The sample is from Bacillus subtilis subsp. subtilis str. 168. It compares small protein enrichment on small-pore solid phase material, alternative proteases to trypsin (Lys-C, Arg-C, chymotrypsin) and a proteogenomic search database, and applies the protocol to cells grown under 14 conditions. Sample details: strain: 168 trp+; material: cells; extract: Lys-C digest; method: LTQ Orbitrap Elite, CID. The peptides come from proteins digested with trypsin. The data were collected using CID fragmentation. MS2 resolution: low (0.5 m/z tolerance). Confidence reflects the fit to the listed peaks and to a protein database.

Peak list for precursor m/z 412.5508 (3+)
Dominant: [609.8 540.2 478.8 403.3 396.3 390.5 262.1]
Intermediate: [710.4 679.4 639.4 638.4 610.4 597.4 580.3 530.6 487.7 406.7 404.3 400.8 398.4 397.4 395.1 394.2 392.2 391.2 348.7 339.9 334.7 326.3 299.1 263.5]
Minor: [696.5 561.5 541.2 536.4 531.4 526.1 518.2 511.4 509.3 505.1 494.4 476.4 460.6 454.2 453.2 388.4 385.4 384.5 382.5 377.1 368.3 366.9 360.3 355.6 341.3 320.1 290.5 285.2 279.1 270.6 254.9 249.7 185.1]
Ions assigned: 262.1: y2, 270.6: y4 2+, 285.2: b2, 299.1: b5 2+, 320.1: y5 2+, 339.9: b6-H2O 2+, 348.7: b6 2+, 355.6: y6 2+, 377.1: y3, 406.7: parent-H2O 3+, 476.4: y8 2+, 478.8: b8-H2O 2+, 487.7: b8 2+, 509.3: b4-NH3, 540.2: y4, 541.2: y4 isotope, 597.4: b5, 639.4: y5, 696.5: b6, 710.4: y6
Hits:
1) QRIQAVYDDK [firm]
Molecular formula: C53H86N16O18 | Calculated mass: 1234.6306 Da | Precursor mass error: -0.0 ppm | Explained intensity: 41% | Backbone bonds with an ion: 6 of 9 | Protein match: Probable inactive metalloprotease YmfF (ymfF, O31764) | Residues: 144-153 | Observed mass: 1234.631 Da